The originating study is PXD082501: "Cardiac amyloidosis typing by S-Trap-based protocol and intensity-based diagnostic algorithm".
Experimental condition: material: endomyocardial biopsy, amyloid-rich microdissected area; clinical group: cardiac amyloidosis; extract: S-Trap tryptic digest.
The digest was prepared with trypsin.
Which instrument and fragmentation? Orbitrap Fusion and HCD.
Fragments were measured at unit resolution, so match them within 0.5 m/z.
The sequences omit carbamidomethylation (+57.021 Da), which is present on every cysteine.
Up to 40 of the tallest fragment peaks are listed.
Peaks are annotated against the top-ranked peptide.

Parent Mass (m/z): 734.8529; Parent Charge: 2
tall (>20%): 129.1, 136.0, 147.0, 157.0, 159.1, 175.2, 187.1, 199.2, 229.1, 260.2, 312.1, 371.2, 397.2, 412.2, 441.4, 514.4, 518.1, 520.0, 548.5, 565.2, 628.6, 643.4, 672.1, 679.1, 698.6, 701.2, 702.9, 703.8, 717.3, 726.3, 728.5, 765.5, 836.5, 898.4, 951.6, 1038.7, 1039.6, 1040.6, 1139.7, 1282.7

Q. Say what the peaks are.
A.
m/z 159.1: a2
m/z 765.5: y6
m/z 136.0: imm Y
m/z 175.2: y1
m/z 836.5: y7
m/z 260.2: a3
m/z 518.1: b5
m/z 1282.7: y11
m/z 187.1: b2
m/z 951.6: y8

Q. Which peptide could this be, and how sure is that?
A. SVTDDDATVYQVR (secure)

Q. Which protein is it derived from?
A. Titin (TTN, Q8WZ42), residues 31918 to 31930.